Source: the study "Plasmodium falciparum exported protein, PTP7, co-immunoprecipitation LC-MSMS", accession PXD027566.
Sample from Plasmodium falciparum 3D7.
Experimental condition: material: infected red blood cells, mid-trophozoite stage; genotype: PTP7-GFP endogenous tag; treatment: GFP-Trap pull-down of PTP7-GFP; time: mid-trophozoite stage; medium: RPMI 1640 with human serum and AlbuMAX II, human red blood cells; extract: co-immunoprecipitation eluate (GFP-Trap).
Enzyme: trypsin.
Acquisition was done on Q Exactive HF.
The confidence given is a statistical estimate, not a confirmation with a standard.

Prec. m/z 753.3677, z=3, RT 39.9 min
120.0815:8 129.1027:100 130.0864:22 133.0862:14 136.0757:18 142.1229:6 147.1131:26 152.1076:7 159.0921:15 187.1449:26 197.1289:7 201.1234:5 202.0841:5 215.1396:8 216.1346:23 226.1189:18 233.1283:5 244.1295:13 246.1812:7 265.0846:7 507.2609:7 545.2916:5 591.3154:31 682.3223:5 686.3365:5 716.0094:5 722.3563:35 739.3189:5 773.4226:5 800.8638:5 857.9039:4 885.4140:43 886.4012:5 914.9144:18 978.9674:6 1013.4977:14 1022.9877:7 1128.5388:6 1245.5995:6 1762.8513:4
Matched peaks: 147.1131 (y1 +K), 246.1812 (y2 +V), 591.3154 (y6), 722.3563 (y7 +M), 885.4140 (y8 +Y), 1013.4977 (y9 +K), 507.2609 (y9(2+)), 1128.5388 (y10 +D), 800.8638 (y14(2+)), 914.9144 (y16(2+) +DL), 978.9674 (y17(2+) +K), 215.1396 (b2 +LT), 545.2916 (b5 +SKD), 1245.5995 (b11), 129.1027 (y1-18), 130.0864 (y1-17), 197.1289 (b2-18), 187.1449 (a2), 202.0841 (internal SN), 216.1346 (internal SK), 244.1295 (internal KD), 136.0757 (imm Y)
Likeliest peptide: LTSKDLDDELDKYMGSSNVK
ID confidence: near certain
PTMs: none; Chemical formula: C95H156N24O37S; Precursor error: +1.3 ppm; Share of listed intensity explained: 77%; Bonds covered: 12 of 19; Protein: FoP domain-containing protein, putative (PF3D7_0519700, C0H4F1); Residues: 143-162; Precursor neutral mass: 2257.081 Da; Order taken from the database: L1-T2, D7-L10, G15-N18